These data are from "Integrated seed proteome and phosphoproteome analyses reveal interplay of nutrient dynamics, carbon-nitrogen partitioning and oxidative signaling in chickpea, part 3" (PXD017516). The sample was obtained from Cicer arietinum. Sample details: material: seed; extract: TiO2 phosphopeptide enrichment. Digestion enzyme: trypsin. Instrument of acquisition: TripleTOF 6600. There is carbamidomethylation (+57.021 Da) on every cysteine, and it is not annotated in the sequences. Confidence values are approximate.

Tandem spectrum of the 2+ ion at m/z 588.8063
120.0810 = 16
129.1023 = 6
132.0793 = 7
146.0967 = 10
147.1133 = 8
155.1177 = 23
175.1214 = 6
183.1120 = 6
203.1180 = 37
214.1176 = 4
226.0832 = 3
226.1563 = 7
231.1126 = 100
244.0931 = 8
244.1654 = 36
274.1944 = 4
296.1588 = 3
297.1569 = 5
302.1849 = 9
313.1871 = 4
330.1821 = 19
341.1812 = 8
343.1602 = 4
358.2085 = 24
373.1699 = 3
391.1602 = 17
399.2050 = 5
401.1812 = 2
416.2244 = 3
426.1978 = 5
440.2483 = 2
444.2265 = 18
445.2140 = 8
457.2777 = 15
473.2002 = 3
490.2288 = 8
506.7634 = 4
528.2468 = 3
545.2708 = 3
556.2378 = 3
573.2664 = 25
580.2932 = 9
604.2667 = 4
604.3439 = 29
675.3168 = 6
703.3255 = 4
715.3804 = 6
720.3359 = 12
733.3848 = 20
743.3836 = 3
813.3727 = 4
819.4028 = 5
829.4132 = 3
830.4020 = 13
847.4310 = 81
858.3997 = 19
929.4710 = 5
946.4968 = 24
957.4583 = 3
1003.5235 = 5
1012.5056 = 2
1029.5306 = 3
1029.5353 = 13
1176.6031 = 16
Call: VMVNVWAMAR
Est. probability: 0.40
Not ruled out: none
Assigned peaks:
120.0810 = 16 ?
129.1023 = 6 ?
132.0793 = 7 ?
146.0967 = 10 ?
147.1133 = 8 ?
155.1177 = 23 ?
175.1214 = 6 y(1)
183.1120 = 6 ?
203.1180 = 37 a(2)
214.1176 = 4 internal VN
226.0832 = 3 ?
226.1563 = 7 ?
231.1126 = 100 b(2)
244.0931 = 8 ?
244.1654 = 36 ?
274.1944 = 4 ?
296.1588 = 3 ?
297.1569 = 5 ?
302.1849 = 9 a(3)
313.1871 = 4 internal VNV
330.1821 = 19 b(3)
341.1812 = 8 ?
343.1602 = 4 ?
358.2085 = 24 ?
373.1699 = 3 ?
391.1602 = 17 ?
399.2050 = 5 ?
401.1812 = 2 ?
416.2244 = 3 ?
426.1978 = 5 ?
440.2483 = 2 ?
444.2265 = 18 b(4)
445.2140 = 8 ?
457.2777 = 15 ?
473.2002 = 3 ?
490.2288 = 8 ?
506.7634 = 4 ?
528.2468 = 3 ?
545.2708 = 3 ?
556.2378 = 3 ?
573.2664 = 25 ?
580.2932 = 9 prec-NH3^2
604.2667 = 4 ?
604.3439 = 29 ?
675.3168 = 6 ?
703.3255 = 4 ?
715.3804 = 6 ?
720.3359 = 12 ?
733.3848 = 20 y(6)
743.3836 = 3 ?
813.3727 = 4 ?
819.4028 = 5 ?
829.4132 = 3 ?
830.4020 = 13 y(7)-NH3
847.4310 = 81 y(7)
858.3997 = 19 ?
929.4710 = 5 y(8)-NH3
946.4968 = 24 y(8)
957.4583 = 3 ?
1003.5235 = 5 ?
1012.5056 = 2 ?
1029.5306 = 3 ?
1029.5353 = 13 ?
1176.6031 = 16 prec